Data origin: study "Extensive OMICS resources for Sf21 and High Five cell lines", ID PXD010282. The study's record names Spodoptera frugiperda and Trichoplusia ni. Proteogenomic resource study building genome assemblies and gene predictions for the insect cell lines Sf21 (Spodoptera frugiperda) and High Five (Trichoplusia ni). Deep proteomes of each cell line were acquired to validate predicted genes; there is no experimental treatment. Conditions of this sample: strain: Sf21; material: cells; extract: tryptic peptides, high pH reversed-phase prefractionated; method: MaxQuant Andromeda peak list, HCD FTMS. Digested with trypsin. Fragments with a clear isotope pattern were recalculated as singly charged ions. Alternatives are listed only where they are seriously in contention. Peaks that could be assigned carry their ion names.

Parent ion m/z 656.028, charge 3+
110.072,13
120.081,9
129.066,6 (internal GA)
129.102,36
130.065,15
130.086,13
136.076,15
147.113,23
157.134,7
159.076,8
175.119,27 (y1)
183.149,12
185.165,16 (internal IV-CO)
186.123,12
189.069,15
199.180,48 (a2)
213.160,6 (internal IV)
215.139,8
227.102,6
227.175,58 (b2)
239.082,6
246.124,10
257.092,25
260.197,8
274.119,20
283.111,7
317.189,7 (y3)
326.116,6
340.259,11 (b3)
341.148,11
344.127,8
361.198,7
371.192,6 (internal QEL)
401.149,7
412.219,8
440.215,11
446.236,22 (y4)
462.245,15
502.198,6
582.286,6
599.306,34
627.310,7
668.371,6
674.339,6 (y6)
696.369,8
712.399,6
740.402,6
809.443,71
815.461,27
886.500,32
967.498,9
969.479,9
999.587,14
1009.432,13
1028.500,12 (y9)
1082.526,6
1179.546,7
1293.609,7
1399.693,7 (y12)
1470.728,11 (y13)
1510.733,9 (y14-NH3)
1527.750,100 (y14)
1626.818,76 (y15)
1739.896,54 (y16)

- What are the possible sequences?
  LLIVGATNRPQELDEAAR, probability 99%

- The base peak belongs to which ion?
  The peak at m/z 1527.750 is assigned to y14, which represents the last 14 residues (GATNRPQELDEAAR), charge 1+.

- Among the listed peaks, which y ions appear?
  y1, y3, y4, y6, y9, y12, y13, y14, y15 and y16.

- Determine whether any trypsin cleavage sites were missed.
  There are none.

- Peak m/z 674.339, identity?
  The peak at m/z 674.339 belongs to y6, i.e. the last 6 residues (LDEAAR), charge 1+.